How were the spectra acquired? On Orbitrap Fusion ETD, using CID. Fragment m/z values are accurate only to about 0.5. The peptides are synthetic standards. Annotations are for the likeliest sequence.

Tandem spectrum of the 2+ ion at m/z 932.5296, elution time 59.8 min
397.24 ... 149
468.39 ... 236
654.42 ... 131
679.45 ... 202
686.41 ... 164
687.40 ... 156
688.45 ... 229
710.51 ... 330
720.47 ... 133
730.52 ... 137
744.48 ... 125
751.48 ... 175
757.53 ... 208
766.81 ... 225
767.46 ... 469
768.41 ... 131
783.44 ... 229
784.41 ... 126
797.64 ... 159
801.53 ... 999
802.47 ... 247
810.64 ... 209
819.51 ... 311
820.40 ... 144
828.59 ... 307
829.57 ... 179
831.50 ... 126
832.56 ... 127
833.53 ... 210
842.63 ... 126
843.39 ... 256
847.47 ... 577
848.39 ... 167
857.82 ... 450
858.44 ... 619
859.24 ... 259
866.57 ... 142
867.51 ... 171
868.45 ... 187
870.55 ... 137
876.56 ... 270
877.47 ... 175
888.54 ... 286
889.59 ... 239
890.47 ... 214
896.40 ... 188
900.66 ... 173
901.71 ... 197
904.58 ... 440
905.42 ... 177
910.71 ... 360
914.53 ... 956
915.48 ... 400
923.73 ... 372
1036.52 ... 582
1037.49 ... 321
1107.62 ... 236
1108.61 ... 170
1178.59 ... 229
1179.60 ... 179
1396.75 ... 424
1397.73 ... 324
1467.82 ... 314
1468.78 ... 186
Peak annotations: y6 (686.41), y7 +A (757.53), y8 +A (828.59), y14 (1396.75), y15 +A (1467.82), b4 (397.24), b5 +A (468.39), b8 +PDA (751.48), b9 +D (866.57), b11 +AV (1036.52), b12 +A (1107.62), b13 +A (1178.59), precursor-H2O++ (923.73), y8 isotope (829.57), b11 isotope (1037.49), b12 isotope (1108.61), b13 isotope (1179.60), y14 isotope (1397.73), y15 isotope (1468.78)
Peptide: ISPVAPDADAVAAQILSLL
Confidence: strong, 90%
Mods: none
Molecular formula: C84H142N20O27
Bonds covered: 7 of 18
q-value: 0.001
Observed mass: 1863.045 Da
Order not fixed by the main ion series: I1-V4, P6-A8, A10-V11, Q14-L19